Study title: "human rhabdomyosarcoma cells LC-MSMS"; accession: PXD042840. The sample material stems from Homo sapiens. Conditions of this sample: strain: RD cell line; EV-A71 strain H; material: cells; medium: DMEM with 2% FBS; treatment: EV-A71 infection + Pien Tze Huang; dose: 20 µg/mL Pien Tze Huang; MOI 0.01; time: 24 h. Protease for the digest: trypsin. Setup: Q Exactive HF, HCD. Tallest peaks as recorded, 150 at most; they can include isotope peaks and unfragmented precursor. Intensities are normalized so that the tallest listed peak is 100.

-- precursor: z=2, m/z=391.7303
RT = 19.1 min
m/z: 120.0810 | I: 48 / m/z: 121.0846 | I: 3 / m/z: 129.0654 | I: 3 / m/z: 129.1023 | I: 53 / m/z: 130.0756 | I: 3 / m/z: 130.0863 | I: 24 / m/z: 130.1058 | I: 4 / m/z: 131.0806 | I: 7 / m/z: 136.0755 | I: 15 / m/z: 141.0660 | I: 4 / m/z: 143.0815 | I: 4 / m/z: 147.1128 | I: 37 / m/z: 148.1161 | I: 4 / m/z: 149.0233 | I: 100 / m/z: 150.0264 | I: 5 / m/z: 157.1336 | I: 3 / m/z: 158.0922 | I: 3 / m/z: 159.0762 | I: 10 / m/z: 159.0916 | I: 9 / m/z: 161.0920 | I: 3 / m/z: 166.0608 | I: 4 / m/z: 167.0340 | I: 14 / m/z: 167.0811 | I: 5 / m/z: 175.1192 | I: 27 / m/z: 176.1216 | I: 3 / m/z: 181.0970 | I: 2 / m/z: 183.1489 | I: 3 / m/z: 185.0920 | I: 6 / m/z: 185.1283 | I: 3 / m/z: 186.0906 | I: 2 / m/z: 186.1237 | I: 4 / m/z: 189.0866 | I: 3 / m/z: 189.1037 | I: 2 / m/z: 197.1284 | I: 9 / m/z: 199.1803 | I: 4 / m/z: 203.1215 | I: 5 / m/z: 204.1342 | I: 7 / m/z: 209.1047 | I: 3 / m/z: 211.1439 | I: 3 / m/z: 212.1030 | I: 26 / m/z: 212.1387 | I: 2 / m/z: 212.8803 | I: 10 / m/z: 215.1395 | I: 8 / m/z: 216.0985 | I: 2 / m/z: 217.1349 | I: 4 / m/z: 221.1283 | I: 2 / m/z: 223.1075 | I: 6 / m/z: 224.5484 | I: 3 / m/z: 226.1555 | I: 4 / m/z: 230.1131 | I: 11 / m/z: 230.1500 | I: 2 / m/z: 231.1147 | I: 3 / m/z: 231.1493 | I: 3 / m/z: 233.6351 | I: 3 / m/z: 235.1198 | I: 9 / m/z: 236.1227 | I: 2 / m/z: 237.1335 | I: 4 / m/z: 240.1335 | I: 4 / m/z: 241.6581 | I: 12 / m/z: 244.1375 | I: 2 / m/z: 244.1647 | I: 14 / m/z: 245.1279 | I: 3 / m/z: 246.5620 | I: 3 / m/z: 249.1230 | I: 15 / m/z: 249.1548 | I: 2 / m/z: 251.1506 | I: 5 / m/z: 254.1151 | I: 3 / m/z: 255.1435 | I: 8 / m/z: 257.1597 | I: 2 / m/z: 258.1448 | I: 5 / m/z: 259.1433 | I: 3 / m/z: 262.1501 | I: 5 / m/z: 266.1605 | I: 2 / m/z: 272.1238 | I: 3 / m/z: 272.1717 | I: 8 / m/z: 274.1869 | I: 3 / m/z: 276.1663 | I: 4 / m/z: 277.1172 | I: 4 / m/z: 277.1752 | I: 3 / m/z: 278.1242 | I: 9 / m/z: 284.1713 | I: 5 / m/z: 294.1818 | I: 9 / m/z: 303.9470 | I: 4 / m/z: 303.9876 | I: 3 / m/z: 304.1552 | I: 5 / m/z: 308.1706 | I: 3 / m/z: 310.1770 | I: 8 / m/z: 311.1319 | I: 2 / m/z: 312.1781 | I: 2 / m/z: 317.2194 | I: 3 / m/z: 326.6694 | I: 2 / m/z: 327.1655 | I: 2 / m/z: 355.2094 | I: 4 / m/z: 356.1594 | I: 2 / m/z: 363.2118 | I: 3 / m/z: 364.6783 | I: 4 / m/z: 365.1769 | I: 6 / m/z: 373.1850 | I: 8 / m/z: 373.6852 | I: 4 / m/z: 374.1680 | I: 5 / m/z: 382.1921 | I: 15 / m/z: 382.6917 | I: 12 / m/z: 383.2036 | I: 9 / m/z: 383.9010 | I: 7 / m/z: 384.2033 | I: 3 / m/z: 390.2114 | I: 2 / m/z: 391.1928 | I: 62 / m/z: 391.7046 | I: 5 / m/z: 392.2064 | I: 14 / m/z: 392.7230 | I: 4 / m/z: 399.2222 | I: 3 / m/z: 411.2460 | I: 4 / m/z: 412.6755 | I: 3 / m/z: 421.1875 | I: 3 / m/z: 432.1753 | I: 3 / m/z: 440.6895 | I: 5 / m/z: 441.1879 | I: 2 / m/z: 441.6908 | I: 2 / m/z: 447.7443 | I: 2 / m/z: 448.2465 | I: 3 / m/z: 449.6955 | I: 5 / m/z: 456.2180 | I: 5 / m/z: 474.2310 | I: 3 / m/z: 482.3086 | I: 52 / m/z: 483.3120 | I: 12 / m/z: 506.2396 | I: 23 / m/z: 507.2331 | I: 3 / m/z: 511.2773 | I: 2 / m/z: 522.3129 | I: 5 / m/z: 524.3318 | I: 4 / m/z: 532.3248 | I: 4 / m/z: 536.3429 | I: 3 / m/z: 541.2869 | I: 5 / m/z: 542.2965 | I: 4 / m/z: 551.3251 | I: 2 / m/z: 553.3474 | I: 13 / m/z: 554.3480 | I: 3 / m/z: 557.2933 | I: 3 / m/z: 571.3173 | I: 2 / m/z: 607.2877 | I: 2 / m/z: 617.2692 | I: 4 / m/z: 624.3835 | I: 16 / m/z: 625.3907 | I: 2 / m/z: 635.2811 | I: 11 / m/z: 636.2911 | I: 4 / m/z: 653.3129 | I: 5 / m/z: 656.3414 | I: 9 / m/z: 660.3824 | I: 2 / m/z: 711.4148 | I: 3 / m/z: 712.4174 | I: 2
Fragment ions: 175.1192 = y(1) +R, 272.1717 = y(2) +P, 482.3086 = y(4) +PL, 241.6581 = y(4)(2+), 553.3474 = y(5) +A, 277.1752 = y(5)(2+), 624.3835 = y(6) +A, 711.4148 = y(7) +S, 159.0762 = b(2) +AS, 230.1131 = b(3) +A, 158.0922 = y(1)-NH3, 255.1435 = y(2)-NH3, 141.0660 = b(2)-H2O, 212.1030 = b(3)-H2O, 131.0806 = a(2), 240.1335 = AAP internal, 327.1655 = SAAP internal, 176.1216 = y(1)+i, 231.1147 = b(3)+i, 483.3120 = y(4)+i, 554.3480 = y(5)+i, 625.3907 = y(6)+i, 712.4174 = y(7)+i
Matches:
1. ASAAPLPR | 0.99
Modified residues: none
Theoretical neutral mass: 781.4446 Da
Share of listed intensity explained: 21%
Backbone bonds with an ion: 6 of 7
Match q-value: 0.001
From protein: GDP-fucose protein O-fucosyltransferase 4 (FUT11, Q495W5)
Position in protein: 129-136
Organism: Homo sapiens